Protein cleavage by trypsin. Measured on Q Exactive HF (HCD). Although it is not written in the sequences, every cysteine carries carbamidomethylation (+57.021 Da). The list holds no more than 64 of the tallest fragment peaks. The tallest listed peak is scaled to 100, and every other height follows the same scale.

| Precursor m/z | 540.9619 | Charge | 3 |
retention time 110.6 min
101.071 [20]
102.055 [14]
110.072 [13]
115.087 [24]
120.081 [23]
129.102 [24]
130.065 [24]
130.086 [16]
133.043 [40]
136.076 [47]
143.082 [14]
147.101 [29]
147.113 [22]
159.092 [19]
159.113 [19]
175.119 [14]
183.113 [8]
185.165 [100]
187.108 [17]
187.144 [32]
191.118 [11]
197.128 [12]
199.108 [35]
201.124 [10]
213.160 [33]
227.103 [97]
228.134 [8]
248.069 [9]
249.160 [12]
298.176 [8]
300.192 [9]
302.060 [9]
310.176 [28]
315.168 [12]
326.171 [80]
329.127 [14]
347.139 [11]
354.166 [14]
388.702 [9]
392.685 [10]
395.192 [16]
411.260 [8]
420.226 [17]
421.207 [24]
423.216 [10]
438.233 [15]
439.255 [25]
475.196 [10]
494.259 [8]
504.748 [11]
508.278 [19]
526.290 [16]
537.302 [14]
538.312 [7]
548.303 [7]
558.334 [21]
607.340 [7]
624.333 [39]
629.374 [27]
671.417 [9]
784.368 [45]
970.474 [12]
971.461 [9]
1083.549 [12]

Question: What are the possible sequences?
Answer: LVPEVLSVCSVQYK (prob. 0.99)

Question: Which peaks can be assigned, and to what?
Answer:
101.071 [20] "imm Q"
102.055 [14] "imm E"
110.072 [13] "none"
115.087 [24] "none"
120.081 [23] "none"
129.102 [24] "y1-18"
130.065 [24] "none"
130.086 [16] "y1-17"
133.043 [40] "imm C(cam)"
136.076 [47] "imm Y"
143.082 [14] "none"
147.101 [29] "none"
147.113 [22] "y1"
159.092 [19] "none"
159.113 [19] "none"
175.119 [14] "none"
183.113 [8] "none"
185.165 [100] "a2"
187.108 [17] "none"
187.144 [32] "none"
191.118 [11] "none"
197.128 [12] "none"
199.108 [35] "none"
201.124 [10] "none"
213.160 [33] "b2"
227.103 [97] "none"
228.134 [8] "none"
248.069 [9] "none"
249.160 [12] "none"
298.176 [8] "none"
300.192 [9] "internal VLS"
302.060 [9] "none"
310.176 [28] "y2"
315.168 [12] "internal SVQ"
326.171 [80] "internal VPE"
329.127 [14] "internal SVC-18"
347.139 [11] "internal SVC"
354.166 [14] "none"
388.702 [9] "none"
392.685 [10] "y6(2+)"
395.192 [16] "none"
411.260 [8] "a4"
420.226 [17] "y3-18"
421.207 [24] "y3-17"
423.216 [10] "none"
438.233 [15] "y3"
439.255 [25] "b4"
475.196 [10] "internal CSVQ"
494.259 [8] "none"
504.748 [11] "none"
508.278 [19] "none"
526.290 [16] "internal PEVLS"
537.302 [14] "y4"
538.312 [7] "none"
548.303 [7] "none"
558.334 [21] "none"
607.340 [7] "none"
624.333 [39] "y5"
629.374 [27] "none"
671.417 [9] "none"
784.368 [45] "y6"
970.474 [12] "y8"
971.461 [9] "none"
1083.549 [12] "y9"

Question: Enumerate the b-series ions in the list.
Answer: b2 and b4.

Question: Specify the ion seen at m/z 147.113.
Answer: That's y1 at m/z 147.113, in other words the last residue (K), charge 1+.

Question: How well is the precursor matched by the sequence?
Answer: Error +2.8 ppm vs. calculated m/z 540.9604.